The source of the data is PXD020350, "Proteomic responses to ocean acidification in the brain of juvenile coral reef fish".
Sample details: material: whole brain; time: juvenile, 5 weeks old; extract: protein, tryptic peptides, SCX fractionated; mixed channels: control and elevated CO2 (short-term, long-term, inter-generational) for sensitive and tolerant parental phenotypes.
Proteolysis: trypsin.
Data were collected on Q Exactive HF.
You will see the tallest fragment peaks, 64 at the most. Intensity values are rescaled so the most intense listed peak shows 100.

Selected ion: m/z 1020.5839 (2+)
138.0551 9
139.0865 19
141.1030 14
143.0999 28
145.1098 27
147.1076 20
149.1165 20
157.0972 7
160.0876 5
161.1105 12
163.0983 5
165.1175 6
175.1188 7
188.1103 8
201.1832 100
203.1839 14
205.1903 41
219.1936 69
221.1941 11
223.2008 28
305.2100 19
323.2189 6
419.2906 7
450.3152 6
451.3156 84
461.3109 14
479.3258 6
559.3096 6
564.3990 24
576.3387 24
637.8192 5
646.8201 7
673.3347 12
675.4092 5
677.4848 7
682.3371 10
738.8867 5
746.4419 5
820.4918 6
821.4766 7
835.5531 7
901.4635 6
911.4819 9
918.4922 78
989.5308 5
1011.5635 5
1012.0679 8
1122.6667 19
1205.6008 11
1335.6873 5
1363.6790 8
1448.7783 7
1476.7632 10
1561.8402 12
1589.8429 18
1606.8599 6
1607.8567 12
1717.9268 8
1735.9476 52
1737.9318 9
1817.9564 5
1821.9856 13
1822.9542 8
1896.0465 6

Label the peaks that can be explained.
451.3156 (y1) | 564.3990 (y2) | 677.4848 (y3) | 835.5531 (y5) | 1122.6667 (y8) | 461.3109 (b1) | 576.3387 (b2) | 675.4092 (b3) | 746.4419 (b4) | 918.4922 (b6) | 989.5308 (b7) | 1205.6008 (b9) | 646.8201 (b10^2) | 1363.6790 (b11) | 682.3371 (b11^2) | 1476.7632 (b12) | 738.8867 (b12^2) | 1589.8429 (b13) | 1561.8402 (y13-18) | 559.3096 (b2-17) | 901.4635 (b6-17) | 637.8192 (b10-18^2) | 673.3347 (b11-18^2) | 1011.5635 (prec-18^2) | 1012.0679 (prec-17^2) | 305.2100 (tag ion)

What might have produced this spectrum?
(itraq8)-RDVAGDASESALLK(itraq8)
Match confidence: secure

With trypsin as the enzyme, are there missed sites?
1: after R1.

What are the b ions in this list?
b1, b2, b3, b4, b6, b7, b9, b10, b11, b12 and b13.